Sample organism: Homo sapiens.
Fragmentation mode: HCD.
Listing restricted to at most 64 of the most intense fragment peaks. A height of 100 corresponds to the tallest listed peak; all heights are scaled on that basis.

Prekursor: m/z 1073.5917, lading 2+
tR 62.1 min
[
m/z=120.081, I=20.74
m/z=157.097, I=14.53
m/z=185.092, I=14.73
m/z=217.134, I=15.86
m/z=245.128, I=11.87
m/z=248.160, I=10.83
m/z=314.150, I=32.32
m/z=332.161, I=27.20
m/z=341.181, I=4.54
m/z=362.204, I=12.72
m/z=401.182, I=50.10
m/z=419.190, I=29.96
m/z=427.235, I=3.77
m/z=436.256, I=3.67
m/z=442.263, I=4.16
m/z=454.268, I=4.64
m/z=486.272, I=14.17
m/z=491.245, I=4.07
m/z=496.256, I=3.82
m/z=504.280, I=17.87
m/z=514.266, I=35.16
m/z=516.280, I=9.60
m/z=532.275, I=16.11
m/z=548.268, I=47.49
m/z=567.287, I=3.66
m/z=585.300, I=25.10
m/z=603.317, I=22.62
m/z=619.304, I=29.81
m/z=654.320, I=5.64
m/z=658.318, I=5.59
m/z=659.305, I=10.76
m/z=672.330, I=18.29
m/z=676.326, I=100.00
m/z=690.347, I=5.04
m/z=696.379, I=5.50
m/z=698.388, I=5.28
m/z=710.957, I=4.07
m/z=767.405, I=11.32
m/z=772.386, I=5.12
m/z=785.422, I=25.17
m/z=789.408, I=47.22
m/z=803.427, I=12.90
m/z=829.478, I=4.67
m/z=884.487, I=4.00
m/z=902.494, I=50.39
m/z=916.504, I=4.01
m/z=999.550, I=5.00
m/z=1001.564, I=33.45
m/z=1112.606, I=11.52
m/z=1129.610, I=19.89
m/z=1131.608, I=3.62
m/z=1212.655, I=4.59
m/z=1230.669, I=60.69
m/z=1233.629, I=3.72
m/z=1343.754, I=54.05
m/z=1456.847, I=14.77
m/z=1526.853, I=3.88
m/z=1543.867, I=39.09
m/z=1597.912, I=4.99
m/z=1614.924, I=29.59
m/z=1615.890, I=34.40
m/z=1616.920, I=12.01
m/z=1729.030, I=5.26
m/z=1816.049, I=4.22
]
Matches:
#1 SPFSIASLLTQVLLGAGENTK (0.99)
Mods: none
Chemical formula: C96H160N24O31
Matched intensity: 88%
Bond coverage: 18 of 20
Organism: Homo sapiens
Measured neutral mass: 2145.169 Da
Residues the ladder does not order: S1-P2, T20-K21
Matched peaks: {"676.326": "y7", "1230.669": "y12", "1343.754": "y13", "902.494": "y9", "401.182": "b4-H2O", "548.268": "y5", "789.408": "y8", "1543.867": "y15", "514.266": "b5-H2O", "1001.564": "y10", "314.150": "b3-H2O", "419.190": "b4", "619.304": "y6", "1614.924": "y16", "332.161": "b3", "785.422": "b8-H2O", "585.300": "b6-H2O", "603.317": "b6", "120.081": "immonium F", "1129.610": "y11", "672.330": "b7-H2O", "504.280": "a5", "532.275": "b5", "217.134": "internal-PF-CO", "1456.847": "y14", "185.092": "b2", "157.097": "a2", "803.427": "b8", "362.204": "y3", "245.128": "internal-PF", "1112.606": "y11-NH3", "248.160": "y2", "659.305": "y7-NH3", "516.280": "internal-PFSIA", "658.318": "y7-H2O", "772.386": "y8-NH3", "690.347": "b7", "999.550": "b10-H2O", "1212.655": "y12-H2O", "442.263": "internal-LTQV", "491.245": "y4", "916.504": "b9", "884.487": "y9-H2O", "1526.853": "y15-NH3"}